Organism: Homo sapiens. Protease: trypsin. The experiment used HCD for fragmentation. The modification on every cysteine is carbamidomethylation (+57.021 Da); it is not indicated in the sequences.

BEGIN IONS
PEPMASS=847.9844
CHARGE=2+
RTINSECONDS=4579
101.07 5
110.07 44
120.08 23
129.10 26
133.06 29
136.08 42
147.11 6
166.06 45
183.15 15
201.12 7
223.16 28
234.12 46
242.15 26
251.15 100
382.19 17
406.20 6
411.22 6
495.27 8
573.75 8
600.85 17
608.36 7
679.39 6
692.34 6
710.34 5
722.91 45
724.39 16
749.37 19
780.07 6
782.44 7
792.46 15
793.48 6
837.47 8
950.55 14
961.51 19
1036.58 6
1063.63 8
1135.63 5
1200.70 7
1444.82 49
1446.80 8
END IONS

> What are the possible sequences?
IHPFHILIALETYK
ID confidence: near certain

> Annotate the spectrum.
| m/z | ion |
|---|---|
| 110.07 | imm H |
| 120.08 | imm F |
| 129.10 | y1-H2O |
| 136.08 | imm Y |
| 147.11 | y1 |
| 223.16 | a2 |
| 251.15 | b2 |
| 382.19 | internal-HPF |
| 411.22 | y3 |
| 495.27 | b4 |
| 600.85 | y10^2+ |
| 608.36 | internal-PFHIL |
| 722.91 | y12^2+ |
| 724.39 | y6 |
| 782.44 | y13-H2O^2+ |
| 837.47 | y7 |
| 950.55 | y8 |
| 1063.63 | y9 |
| 1200.70 | y10 |
| 1444.82 | y12 |

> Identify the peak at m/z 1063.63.
The ion y9 accounts for m/z 1063.63: the last 9 residues (ILIALETYK), charge 1+.